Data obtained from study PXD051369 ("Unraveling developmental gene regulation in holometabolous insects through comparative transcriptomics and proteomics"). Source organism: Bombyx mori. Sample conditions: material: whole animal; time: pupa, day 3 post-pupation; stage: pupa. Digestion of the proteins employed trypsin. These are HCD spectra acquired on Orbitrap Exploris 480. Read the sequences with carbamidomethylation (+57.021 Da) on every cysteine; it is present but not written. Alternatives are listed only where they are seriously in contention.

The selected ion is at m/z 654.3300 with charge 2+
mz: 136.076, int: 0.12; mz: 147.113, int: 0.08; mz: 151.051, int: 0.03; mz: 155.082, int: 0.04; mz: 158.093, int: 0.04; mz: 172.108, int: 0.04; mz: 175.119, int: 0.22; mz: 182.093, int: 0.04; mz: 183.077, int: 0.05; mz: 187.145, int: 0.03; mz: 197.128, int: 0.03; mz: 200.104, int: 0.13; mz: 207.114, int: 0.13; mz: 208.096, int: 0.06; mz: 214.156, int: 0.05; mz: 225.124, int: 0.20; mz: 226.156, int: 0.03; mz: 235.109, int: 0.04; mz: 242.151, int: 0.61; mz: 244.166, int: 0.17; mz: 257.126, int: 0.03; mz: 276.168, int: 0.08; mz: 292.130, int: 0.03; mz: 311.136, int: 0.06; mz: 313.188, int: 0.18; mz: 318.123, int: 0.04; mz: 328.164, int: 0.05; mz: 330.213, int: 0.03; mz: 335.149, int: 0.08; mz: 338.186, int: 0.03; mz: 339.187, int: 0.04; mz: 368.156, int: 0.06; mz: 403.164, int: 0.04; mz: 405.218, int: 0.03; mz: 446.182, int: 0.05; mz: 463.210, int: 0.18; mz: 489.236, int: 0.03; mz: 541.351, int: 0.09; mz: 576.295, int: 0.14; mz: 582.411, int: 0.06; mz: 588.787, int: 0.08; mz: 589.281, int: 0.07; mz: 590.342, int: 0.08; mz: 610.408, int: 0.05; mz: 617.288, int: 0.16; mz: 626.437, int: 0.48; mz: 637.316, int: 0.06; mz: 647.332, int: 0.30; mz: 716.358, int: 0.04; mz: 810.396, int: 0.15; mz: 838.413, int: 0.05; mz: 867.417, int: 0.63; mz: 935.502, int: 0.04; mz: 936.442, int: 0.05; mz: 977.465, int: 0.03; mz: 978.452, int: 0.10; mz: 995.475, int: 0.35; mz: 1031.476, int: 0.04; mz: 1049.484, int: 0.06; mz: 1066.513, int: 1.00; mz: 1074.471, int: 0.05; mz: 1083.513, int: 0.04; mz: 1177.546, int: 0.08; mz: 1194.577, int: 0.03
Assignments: y9 (1066.513), y7 (867.417), b2 (242.151), y8 (995.475), y5 (647.332), y1 (175.119), b2-NH3 (225.124), b3 (313.188), y3 (463.210), y6 (810.396), y4 (576.295), int. YA-CO (207.114), int. QA (200.104), imm Y (136.076), y8-NH3 (978.452), y10-NH3 (1177.546), y2 (335.149), y10-NH3++ (589.281), y9-NH3 (1049.484), y3-NH3 (446.182), a2 (214.156), int. QAQ (328.164), y1-NH3 (158.093), int. QA-CO (172.108), y2-NH3 (318.123), int. YA (235.109), int. AQG (257.126), y10 (1194.577), int. GYA (292.130)
Rank 1: IQAQGYAIQCR
Probability: 99%
Next best: none found
Modified residues: only the fixed ones
Monoisotopic mass: 1306.6452 Da